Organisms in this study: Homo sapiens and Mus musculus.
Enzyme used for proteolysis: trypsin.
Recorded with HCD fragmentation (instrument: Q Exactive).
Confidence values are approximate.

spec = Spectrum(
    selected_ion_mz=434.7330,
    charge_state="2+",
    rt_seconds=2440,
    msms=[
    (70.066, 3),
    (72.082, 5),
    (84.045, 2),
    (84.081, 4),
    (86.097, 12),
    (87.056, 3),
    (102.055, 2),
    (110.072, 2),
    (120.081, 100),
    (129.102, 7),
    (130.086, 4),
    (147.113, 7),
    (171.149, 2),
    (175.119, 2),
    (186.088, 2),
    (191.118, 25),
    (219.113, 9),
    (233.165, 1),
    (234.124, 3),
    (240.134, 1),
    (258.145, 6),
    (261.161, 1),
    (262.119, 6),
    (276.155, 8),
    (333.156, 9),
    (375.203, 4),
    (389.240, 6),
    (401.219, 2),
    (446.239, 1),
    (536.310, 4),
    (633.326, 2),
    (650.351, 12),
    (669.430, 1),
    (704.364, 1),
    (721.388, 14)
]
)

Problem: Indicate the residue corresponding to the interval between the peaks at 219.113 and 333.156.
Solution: The gap equals 114.043 and corresponds to asparagine (N), which has a residue mass of 114.043.

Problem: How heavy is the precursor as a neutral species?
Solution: The calculation (m/z − 1.00728) × 2 returns 867.451 Da.

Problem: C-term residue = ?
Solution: Lysine, i.e. K.

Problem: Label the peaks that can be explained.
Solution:
- imm E-H2O, 84.045
- imm K-NH3, 84.081
- imm L/I, 86.097
- imm N, 87.056
- imm E, 102.055
- imm F, 120.081
- y1-H2O, 129.102
- y1-NH3, 130.086
- y1, 147.113
- internal AN, 186.088
- a2, 191.118
- b2, 219.113
- internal FI-CO, 233.165
- internal NF-CO, 234.124
- y2-H2O, 258.145
- internal FI, 261.161
- internal NF, 262.119
- y2, 276.155
- b3, 333.156
- internal NFI, 375.203
- y3, 389.240
- internal ANFI, 446.239
- y4, 536.310
- y5-NH3, 633.326
- y5, 650.351
- y6-NH3, 704.364
- y6, 721.388

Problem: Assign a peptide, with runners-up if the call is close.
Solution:
- FANFIEK: 0.99

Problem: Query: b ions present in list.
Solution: b2 and b3.

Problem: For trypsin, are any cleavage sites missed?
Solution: No.

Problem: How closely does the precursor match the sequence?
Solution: m/z calculated: 434.7318. Resulting error: +2.8 ppm.

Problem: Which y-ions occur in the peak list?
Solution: y1, y2, y3, y4, y5 and y6.